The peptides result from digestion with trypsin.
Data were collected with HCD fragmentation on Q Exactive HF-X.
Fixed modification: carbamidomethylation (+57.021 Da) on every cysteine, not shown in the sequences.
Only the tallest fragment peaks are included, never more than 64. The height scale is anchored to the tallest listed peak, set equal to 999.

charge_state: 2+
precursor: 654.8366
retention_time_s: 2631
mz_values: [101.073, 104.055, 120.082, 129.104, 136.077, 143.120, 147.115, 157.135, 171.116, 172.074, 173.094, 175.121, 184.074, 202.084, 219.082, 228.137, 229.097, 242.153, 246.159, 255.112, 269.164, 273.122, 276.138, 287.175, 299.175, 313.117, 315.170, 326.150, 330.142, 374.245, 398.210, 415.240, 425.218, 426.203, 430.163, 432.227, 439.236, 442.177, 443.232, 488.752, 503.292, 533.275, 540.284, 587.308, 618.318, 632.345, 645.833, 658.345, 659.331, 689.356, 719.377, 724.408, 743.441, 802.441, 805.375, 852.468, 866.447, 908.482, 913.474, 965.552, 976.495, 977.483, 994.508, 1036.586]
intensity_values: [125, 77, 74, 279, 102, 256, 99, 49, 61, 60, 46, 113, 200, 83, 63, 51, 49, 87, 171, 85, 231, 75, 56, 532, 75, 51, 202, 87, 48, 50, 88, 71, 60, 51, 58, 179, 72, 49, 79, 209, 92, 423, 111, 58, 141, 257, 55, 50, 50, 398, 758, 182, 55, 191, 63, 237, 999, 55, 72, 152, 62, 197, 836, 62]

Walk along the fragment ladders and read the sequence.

The precursor ion (m/z 654.8366, charge 2+) has a neutral mass of 1307.659 Da.

The y series is read from the C-terminus and starts from water plus a proton (19.018):
y1 175.121: +156.103 = R
y2 246.159: +71.038 = A
y(n) 432.227: +186.068 = possibly W, or A + D, or E + G
y(n) 533.275: +101.048 = T
y(n) 632.345: +99.070 = V
y(n) 719.377: +87.032 = S
y(n) 866.447: +147.070 = F
y(n) 994.508: +128.061 = Q
From the final y ion to the whole peptide (MH+): 314.16 = possibly K + W

b-ion ladder, read starting at the N-terminus, from a single proton (1.007):
b(n) 202.084: +201.077 = possibly N + S
b(n) 315.170: +113.086 = L/I
b(n) 443.232: +128.062 = Q

That gives {201.077}LQFSVT{186.068}AR; these steps do not settle the rest. L is written for L/I.

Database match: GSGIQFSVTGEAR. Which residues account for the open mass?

201.077 Da is GSG, whose residues add up to 201.075.
186.068 Da is GE, whose residues add up to 186.064.
Peptide mass: 1307.647 Da (calculated).

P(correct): 0.90
Assignments: [(101.073, "immonium Q"), (120.082, "immonium F"), (143.120, "internal GI-28"), (171.116, "internal GI"), (175.121, "y1"), (184.074, "b3-18"), (202.084, "b3"), (242.153, "internal IQ"), (246.159, "y2"), (276.138, "internal QF"), (287.175, "a4"), (299.175, "internal GIQ"), (315.170, "b4"), (425.218, "b5-18"), (426.203, "b5-17"), (432.227, "y4"), (443.232, "b5"), (488.752, "y9-18^2"), (533.275, "y5"), (632.345, "y6"), (645.833, "prec-18^2"), (719.377, "y7"), (866.447, "y8"), (976.495, "y9-18"), (977.483, "y9-17"), (994.508, "y9")]
Looks chimeric with: MKNNVAM(+15.99)LNQLADENIK (3+), giving y1 147.115, y3 374.245, y4 503.292, b5 587.308, y5 618.318, b6 658.345, y6 689.356, y7 802.441, b7 805.375